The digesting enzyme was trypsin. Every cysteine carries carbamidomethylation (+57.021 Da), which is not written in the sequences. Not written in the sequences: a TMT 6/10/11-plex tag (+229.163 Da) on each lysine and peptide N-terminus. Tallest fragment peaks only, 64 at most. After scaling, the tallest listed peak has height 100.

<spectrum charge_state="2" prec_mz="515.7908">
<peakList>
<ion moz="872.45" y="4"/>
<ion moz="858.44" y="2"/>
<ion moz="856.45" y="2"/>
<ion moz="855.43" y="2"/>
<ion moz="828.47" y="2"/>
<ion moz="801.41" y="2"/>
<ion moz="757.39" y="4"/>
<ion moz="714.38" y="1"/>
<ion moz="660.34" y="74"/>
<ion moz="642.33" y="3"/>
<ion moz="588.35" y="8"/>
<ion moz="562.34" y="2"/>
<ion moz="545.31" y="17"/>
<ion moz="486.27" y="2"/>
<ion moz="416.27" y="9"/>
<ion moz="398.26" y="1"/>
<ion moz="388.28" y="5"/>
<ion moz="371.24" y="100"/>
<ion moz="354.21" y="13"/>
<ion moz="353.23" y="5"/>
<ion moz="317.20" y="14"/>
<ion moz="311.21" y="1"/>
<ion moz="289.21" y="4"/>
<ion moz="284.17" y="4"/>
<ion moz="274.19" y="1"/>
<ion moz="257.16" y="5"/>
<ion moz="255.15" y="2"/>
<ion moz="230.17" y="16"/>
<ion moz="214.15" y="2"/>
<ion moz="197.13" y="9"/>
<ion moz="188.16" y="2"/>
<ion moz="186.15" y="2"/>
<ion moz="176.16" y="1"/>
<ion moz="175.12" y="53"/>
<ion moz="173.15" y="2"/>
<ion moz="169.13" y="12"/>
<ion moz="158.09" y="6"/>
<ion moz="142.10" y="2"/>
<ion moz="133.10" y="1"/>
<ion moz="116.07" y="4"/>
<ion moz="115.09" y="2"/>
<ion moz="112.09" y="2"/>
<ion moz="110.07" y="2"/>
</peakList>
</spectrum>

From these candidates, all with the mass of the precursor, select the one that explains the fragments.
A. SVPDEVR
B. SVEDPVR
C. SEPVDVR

B = SVEDPVR. Matched b and y ions by option: 7 for A, 11 for B and 6 for C.

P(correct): 0.99
Fragment ions: 371.24 y3, 660.34 b4, 175.12 y1, 545.31 b3, 230.17 tag ion, 317.20 b1, 354.21 y3-NH3, 169.13 int PV-CO, 416.27 b2, 197.13 int PV, 158.09 y1-NH3, 353.23 y3-H2O, 388.28 a2, 257.16 y2-NH3, 289.21 a1, 757.39 b5, 642.33 b4-H2O, 112.09 immonium R-NH3, 856.45 b6, 486.27 y4, 828.47 a6, 274.19 y2, 398.26 b2-H2O, 714.38 y6